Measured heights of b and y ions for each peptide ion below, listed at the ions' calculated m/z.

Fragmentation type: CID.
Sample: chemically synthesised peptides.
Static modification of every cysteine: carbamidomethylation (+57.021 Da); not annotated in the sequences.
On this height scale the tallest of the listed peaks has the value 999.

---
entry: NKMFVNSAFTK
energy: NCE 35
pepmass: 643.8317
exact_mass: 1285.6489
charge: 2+
m_z: [243.145, 248.160, 277.153, 334.174, 367.686, 374.186, 395.229, 411.202, 446.721, 457.243, 466.266, 521.254, 553.298, 570.779, 586.810, 620.323, 667.341, 734.365, 766.409, 821.397, 892.435, 913.478, 1039.503, 1044.518, 1140.551, 1172.613]
height: [148, 33, 1, 1, 1, 240, 49, 2, 3, 2, 31, 136, 65, 9, 177, 121, 223, 17, 336, 9, 33, 999, 49, 940, 42, 1]
annotation: ["b2", "y2", "y5^2", "y6^2", "b6^2", "b3", "y3", "b7^2", "b8^2", "y8^2", "y4", "b4", "y5", "b10^2", "y10^2", "b5", "y6", "b6", "y7", "b7", "b8", "y8", "b9", "y9", "b10", "y10"]

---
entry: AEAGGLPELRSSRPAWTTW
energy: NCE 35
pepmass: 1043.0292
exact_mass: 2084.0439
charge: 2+
m_z: [306.145, 329.146, 386.167, 407.193, 499.251, 541.285, 546.267, 593.272, 596.304, 624.318, 662.852, 664.309, 680.860, 711.378, 725.346, 745.381, 746.897, 761.362, 793.907, 838.430, 839.937, 850.449, 878.960, 890.460, 907.471, 917.463, 940.984, 942.989, 994.532, 1004.495, 1007.511, 1081.564, 1091.527, 1168.596, 1247.628, 1324.697, 1360.712, 1421.750, 1489.755, 1492.787, 1586.807, 1678.866, 1699.891, 1756.913, 1779.914, 1813.934, 1884.972]
height: [7, 1, 6, 2, 13, 3, 4, 7, 4, 13, 28, 8, 210, 7, 28, 6, 100, 43, 47, 13, 21, 133, 14, 31, 53, 41, 337, 999, 56, 44, 22, 15, 81, 15, 18, 53, 36, 2, 3, 10, 9, 2, 1, 1, 1, 1, 1]
annotation: ["y2", "b4", "b5", "y3", "b6", "b11^2", "y9^2", "y4", "b7", "y10^2", "b13^2", "y5", "y11^2", "b14^2", "b8", "y12^2", "b15^2", "y6", "y13^2", "b9", "b16^2", "y14^2", "y15^2", "b17^2", "y16^2", "y7", "b18^2", "y17^2", "b10", "y8", "y18^2", "b11", "y9", "b12", "y10", "b13", "y11", "b14", "y12", "b15", "y13", "b16", "y14", "y15", "b17", "y16", "y17"]

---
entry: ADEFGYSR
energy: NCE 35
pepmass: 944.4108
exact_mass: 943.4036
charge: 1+
m_z: [262.151, 316.114, 425.214, 463.182, 482.236, 520.204, 629.304, 683.267, 758.347, 770.299, 873.374]
height: [1, 4, 5, 4, 12, 5, 274, 9, 999, 4, 6]
annotation: ["y2", "b3", "y3", "b4", "y4", "b5", "y5", "b6", "y6", "b7", "y7"]

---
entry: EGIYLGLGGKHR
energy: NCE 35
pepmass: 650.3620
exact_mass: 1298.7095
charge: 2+
m_z: [175.119, 187.071, 300.155, 312.178, 334.204, 362.714, 419.256, 440.273, 463.219, 494.777, 497.294, 500.788, 554.316, 557.330, 563.306, 576.303, 585.841, 633.324, 667.400, 724.421, 746.408, 803.430, 837.505, 860.451, 988.546, 1000.569, 1113.653, 1125.605, 1170.674]
height: [1, 12, 83, 263, 40, 19, 66, 41, 97, 11, 119, 332, 481, 72, 7, 61, 206, 91, 145, 999, 50, 25, 390, 18, 114, 174, 1, 21, 5]
annotation: ["y1", "b2", "b3", "y2", "y6^2", "y7^2", "y8^2", "y3", "b4", "b10^2", "y4", "y9^2", "y5", "y10^2", "b11^2", "b5", "y11^2", "b6", "y6", "y7", "b7", "b8", "y8", "b9", "b10", "y9", "y10", "b11", "y11"]

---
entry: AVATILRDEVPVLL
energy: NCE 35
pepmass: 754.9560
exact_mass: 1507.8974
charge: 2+
m_z: [242.150, 245.186, 343.198, 344.254, 363.237, 441.307, 456.282, 470.777, 485.272, 527.319, 534.806, 540.376, 569.366, 583.332, 583.861, 632.867, 634.385, 669.418, 669.903, 689.409, 719.437, 725.467, 784.445, 840.494, 940.546, 969.536, 1053.630, 1068.605, 1165.658, 1166.714, 1264.726, 1267.762, 1338.799, 1377.810]
height: [1, 42, 2, 5, 1, 505, 7, 3, 4, 1, 14, 49, 12, 67, 67, 127, 6, 11, 11, 309, 7, 17, 7, 7, 17, 66, 23, 999, 3, 5, 74, 2, 1, 2]
annotation: ["b3", "y2", "b4", "y3", "b7^2", "y4", "b5", "y8^2", "b9^2", "y9^2", "b10^2", "y5", "b6", "b11^2", "y10^2", "b12^2", "y11^2", "y6", "y12^2", "b13^2", "y13^2", "b7", "y7", "b8", "y8", "b9", "y9", "b10", "b11", "y10", "b12", "y11", "y12", "b13"]

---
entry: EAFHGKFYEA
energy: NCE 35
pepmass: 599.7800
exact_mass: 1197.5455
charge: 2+
m_z: [201.087, 219.098, 329.166, 348.155, 382.161, 409.203, 426.206, 485.214, 490.735, 499.740, 529.229, 535.259, 542.236, 555.256, 657.324, 670.331, 714.346, 817.399, 851.405, 980.462, 998.473, 1069.510, 1109.505]
height: [185, 43, 9, 24, 104, 10, 299, 176, 75, 487, 67, 181, 107, 999, 46, 55, 459, 54, 193, 219, 31, 9, 12]
annotation: ["b2", "y2", "y5^2", "b3", "y3", "b7^2", "y7^2", "b4", "b8^2", "y8^2", "y4", "y9^2", "b5", "b9^2", "y5", "b6", "y6", "b7", "y7", "b8", "y8", "y9", "b9"]

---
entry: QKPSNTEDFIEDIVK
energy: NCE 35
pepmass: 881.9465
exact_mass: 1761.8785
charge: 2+
m_z: [246.181, 257.161, 354.214, 359.265, 393.193, 432.247, 441.246, 474.292, 524.241, 554.282, 555.289, 603.335, 645.304, 656.336, 661.827, 716.419, 753.870, 759.360, 785.379, 808.894, 817.917, 863.487, 900.406, 978.514, 1047.474, 1107.557, 1160.558, 1208.604, 1289.601, 1322.647, 1404.628, 1409.679, 1506.732, 1517.712, 1616.780, 1634.827]
height: [4, 4, 21, 169, 5, 10, 10, 251, 31, 15, 41, 120, 64, 20, 13, 118, 960, 58, 76, 64, 85, 621, 94, 213, 13, 97, 164, 86, 38, 44, 60, 28, 999, 47, 37, 5]
annotation: ["y2", "b2", "b3", "y3", "b7^2", "y7^2", "b4", "y4", "b9^2", "y9^2", "b5", "y5", "b11^2", "b6", "y11^2", "y6", "y13^2", "b13^2", "b7", "b14^2", "y14^2", "y7", "b8", "y8", "b9", "y9", "b10", "y10", "b11", "y11", "b12", "y12", "y13", "b13", "b14", "y14"]

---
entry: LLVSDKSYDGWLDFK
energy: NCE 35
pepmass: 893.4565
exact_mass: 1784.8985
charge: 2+
m_z: [294.181, 326.244, 372.219, 409.208, 413.276, 440.714, 511.264, 522.245, 522.292, 528.303, 565.761, 629.809, 632.814, 656.398, 687.322, 689.356, 708.372, 730.838, 743.430, 765.393, 780.372, 820.404, 836.914, 880.420, 906.493, 1021.520, 1043.483, 1078.542, 1130.515, 1258.610, 1264.621, 1373.637, 1377.705, 1460.669, 1492.732, 1559.738, 1639.800]
height: [297, 70, 50, 125, 36, 17, 27, 135, 135, 161, 62, 91, 56, 123, 248, 121, 107, 514, 142, 999, 696, 104, 396, 109, 118, 656, 245, 90, 579, 351, 124, 145, 175, 250, 631, 86, 190]
annotation: ["y2", "b3", "b7^2", "y3", "b4", "y7^2", "b9^2", "y8^2", "y4", "b5", "y9^2", "y10^2", "b11^2", "b6", "y11^2", "b12^2", "y5", "y12^2", "b7", "y6", "y13^2", "b14^2", "y14^2", "y7", "b8", "b9", "y8", "b10", "y9", "y10", "b11", "y11", "b12", "y12", "b13", "y13", "b14"]

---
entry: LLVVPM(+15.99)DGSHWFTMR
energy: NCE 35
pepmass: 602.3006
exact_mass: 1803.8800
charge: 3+
m_z: [175.119, 204.107, 227.175, 306.159, 326.244, 407.207, 425.312, 439.211, 482.727, 511.237, 522.365, 533.273, 554.276, 568.751, 626.313, 642.268, 669.400, 690.795, 740.329, 740.355, 750.371, 784.427, 789.863, 841.449, 846.405, 877.414, 928.481, 964.446, 1021.467, 1065.540, 1380.582]
height: [2, 1, 98, 1, 74, 27, 56, 6, 5, 9, 22, 7, 188, 9, 5, 9, 29, 506, 284, 284, 5, 5, 999, 2, 35, 9, 2, 1, 2, 1, 1]
annotation: ["y1", "y3^2", "b2", "y2", "b3", "y3", "b4", "y6^2", "y7^2", "y8^2", "b5", "b10^2", "y4", "y9^2", "b11^2", "y10^2", "b6", "y11^2", "y12^2", "y5", "b13^2", "b7", "y13^2", "b8", "y14^2", "y6", "b9", "y7", "y8", "b10", "y11"]

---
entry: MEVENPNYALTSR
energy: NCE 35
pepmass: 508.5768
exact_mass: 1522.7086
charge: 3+
m_z: [175.119, 238.645, 261.090, 262.151, 274.164, 355.695, 360.159, 363.199, 461.243, 476.283, 489.201, 518.265, 547.320, 582.786, 603.244, 632.320, 696.841, 700.297, 710.383, 814.340, 824.426, 921.479, 977.403, 1035.522, 1048.440, 1161.525]
height: [23, 12, 113, 35, 7, 27, 36, 92, 221, 325, 999, 21, 264, 45, 222, 116, 54, 17, 97, 226, 11, 3, 66, 1, 20, 1]
annotation: ["y1", "y4^2", "b2", "y2", "y5^2", "y6^2", "b3", "y3", "y8^2", "y4", "b4", "y9^2", "y5", "y10^2", "b5", "y11^2", "y12^2", "b6", "y6", "b7", "y7", "y8", "b8", "y9", "b9", "b10"]

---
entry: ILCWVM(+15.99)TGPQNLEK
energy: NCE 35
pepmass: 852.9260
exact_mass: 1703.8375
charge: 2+
m_z: [276.155, 387.206, 389.239, 393.211, 503.282, 517.253, 566.787, 573.285, 631.341, 659.827, 672.354, 728.394, 739.842, 785.415, 796.384, 819.389, 886.463, 920.437, 977.458, 1033.498, 1074.511, 1132.567, 1202.570, 1316.613, 1318.646, 1429.697, 1478.677, 1558.739, 1591.761]
height: [35, 151, 64, 1, 141, 5, 5, 70, 14, 22, 233, 467, 999, 676, 92, 213, 498, 147, 135, 820, 7, 459, 100, 65, 332, 105, 69, 103, 1]
annotation: ["y2", "b3", "y3", "y7^2", "y4", "y9^2", "y10^2", "b4", "y5", "y11^2", "b5", "y6", "y12^2", "y7", "y13^2", "b6", "y8", "b7", "b8", "y9", "b9", "y10", "b10", "b11", "y11", "b12", "y12", "b13", "y13"]